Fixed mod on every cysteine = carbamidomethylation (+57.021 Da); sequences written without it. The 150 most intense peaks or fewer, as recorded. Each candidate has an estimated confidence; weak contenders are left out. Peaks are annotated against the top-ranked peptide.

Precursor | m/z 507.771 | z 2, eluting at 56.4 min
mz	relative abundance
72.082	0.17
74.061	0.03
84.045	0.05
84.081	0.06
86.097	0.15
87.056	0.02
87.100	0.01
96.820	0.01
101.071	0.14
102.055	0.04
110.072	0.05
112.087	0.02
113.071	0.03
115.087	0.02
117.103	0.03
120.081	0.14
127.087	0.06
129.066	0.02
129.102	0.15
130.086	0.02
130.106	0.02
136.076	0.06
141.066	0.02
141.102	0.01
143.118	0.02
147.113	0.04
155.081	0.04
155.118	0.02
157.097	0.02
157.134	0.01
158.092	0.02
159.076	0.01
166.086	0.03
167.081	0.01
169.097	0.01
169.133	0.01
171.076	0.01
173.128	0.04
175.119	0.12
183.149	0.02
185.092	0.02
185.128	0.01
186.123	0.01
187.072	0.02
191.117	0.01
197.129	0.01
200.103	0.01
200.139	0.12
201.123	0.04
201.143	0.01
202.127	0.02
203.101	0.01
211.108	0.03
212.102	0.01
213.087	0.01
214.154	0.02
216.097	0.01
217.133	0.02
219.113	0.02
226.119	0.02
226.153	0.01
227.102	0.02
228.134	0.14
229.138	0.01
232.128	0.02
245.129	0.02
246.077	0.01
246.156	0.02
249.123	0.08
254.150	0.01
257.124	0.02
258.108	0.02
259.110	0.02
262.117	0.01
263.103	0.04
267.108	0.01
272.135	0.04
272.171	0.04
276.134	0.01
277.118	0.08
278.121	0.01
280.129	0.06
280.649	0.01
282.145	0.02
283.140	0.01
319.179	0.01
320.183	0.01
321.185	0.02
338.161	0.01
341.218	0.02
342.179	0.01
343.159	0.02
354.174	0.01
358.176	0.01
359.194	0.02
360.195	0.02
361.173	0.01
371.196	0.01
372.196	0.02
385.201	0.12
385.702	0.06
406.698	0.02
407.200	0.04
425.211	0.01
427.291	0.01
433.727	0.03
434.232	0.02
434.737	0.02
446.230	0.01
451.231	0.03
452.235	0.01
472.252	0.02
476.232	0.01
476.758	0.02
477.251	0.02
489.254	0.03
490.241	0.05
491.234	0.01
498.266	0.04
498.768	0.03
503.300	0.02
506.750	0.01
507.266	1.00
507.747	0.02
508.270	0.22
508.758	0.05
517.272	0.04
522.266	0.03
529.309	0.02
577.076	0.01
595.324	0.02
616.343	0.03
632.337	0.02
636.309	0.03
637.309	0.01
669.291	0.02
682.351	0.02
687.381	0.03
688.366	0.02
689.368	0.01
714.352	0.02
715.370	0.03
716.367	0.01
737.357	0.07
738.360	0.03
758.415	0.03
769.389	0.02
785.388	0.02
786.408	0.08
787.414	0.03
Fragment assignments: 72.082 V immonium; 84.045 E-H2O immonium; 101.071 a2; 102.055 E immonium; 112.087 R-NH3 immonium; 129.066 b2; 158.092 y1-NH3; 175.119 y1; 246.156 y2; 257.124 b3; 371.196 y8-NH3²⁺; 434.737 y9-H2O²⁺; 446.230 y4; 498.266 b6; 517.272 y5; 616.343 y6; 687.381 y7; 758.415 y8; 769.389 b9
Call: GAQAAVAEAAR
Confidence: confident
Formula: C41H71N15O15
Intensity explained: 15%
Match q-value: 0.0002

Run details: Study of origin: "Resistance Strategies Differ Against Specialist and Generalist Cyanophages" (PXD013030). Digestion of the proteins employed trypsin. Fragmentation: HCD; instrument: Q Exactive.